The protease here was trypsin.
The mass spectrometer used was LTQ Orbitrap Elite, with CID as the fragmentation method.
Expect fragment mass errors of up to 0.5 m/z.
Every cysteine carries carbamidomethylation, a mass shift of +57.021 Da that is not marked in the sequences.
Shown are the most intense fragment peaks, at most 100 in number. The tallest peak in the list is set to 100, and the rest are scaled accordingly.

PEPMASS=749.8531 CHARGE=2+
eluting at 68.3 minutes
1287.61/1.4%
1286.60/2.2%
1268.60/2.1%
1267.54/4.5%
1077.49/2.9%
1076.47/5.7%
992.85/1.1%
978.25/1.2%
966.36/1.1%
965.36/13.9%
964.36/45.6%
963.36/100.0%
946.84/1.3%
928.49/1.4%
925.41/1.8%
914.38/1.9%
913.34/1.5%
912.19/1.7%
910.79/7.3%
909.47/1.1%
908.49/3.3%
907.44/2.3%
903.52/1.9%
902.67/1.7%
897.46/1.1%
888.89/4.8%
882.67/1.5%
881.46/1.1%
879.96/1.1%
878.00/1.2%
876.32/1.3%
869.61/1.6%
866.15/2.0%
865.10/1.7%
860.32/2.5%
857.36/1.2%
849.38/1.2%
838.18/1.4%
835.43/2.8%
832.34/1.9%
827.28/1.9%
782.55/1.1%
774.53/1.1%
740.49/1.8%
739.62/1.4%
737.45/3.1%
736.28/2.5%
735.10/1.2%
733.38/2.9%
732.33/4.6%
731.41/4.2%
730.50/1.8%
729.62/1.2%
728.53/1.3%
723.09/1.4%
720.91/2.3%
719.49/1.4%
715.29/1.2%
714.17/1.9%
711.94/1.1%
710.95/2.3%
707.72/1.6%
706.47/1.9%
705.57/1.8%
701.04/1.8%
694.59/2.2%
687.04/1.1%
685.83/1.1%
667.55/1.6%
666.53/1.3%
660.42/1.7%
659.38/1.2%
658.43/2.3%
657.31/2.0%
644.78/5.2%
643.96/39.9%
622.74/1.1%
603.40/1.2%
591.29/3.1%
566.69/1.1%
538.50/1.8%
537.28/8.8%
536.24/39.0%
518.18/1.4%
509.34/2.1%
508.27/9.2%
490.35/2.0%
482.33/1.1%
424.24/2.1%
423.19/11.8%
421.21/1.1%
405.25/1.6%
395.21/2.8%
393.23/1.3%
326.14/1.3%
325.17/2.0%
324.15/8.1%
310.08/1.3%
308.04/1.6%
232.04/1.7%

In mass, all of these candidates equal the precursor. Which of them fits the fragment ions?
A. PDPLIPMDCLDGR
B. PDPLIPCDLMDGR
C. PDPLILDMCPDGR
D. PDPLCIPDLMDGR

B - PDPLIPCDLMDGR. How many b and y ions match? 14 for A, 16 for B, 13 for C and 12 for D.

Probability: 0.99
Ion assignments: 591.29 y5; 963.36 y8; 1076.47 y9; 1286.60 y11; 643.96 y11 2+; 423.19 b4; 536.24 b5; 908.49 b8; 1267.54 b11; 395.21 a4; 508.27 a5; 424.24 b4 isotope; 537.28 b5 isotope; 909.47 b8 isotope; 964.36 y8 isotope; 1077.49 y9 isotope; 1287.61 y11 isotope